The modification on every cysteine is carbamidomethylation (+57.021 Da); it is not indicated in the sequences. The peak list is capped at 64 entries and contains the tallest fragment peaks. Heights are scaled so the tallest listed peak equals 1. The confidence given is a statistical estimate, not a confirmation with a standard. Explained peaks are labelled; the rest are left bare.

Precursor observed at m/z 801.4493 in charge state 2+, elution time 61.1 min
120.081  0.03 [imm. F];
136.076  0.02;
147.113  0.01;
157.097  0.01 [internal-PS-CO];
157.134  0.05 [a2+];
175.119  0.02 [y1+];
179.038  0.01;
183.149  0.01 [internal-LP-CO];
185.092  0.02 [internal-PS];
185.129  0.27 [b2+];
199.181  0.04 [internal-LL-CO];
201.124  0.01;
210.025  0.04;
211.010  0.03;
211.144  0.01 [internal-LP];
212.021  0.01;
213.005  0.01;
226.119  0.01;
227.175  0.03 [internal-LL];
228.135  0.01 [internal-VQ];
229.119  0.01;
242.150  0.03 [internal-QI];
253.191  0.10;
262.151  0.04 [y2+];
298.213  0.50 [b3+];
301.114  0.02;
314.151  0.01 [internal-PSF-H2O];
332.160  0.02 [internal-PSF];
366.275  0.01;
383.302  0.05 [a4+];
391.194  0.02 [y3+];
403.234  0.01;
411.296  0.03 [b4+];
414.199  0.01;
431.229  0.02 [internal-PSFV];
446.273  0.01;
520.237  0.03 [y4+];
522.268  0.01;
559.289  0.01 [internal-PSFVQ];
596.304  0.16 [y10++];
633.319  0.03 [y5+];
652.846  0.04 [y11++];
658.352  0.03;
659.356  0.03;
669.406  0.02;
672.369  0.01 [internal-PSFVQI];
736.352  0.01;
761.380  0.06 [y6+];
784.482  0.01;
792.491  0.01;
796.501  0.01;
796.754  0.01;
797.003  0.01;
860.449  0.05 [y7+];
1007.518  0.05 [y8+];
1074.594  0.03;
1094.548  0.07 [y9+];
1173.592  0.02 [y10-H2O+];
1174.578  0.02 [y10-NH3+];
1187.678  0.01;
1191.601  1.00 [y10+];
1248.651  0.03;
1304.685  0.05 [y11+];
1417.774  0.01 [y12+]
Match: LALLPSFVQIEESR (very high, 99%)
Monoisotopic mass: 1600.8825 Da
Intensity explained: 84%
Bonds covered: 12 of 13
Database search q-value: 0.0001
Neutral mass: 1600.884 Da
Probable second peptide in the scan: DGQLIYELPLVNAR, 2+, precursor 800.94. Ions: b3+ 301.114, b4+ 414.199, y6+ 669.406, y9+ 1074.594, y10+ 1187.678

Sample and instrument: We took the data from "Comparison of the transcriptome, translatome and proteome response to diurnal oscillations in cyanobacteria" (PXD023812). The sample analysed here came from Synechocystis sp. PCC 6803 substr. GT-I. Sample details: strain: PCC 6803 substrain GT-I; material: cells; medium: BG-11; setting: turbidostat photobioreactor, artificial day-night light regime, 7% CO2. Digestion protease: trypsin. Fragmentation was carried out by HCD, with Q Exactive HF as the instrument.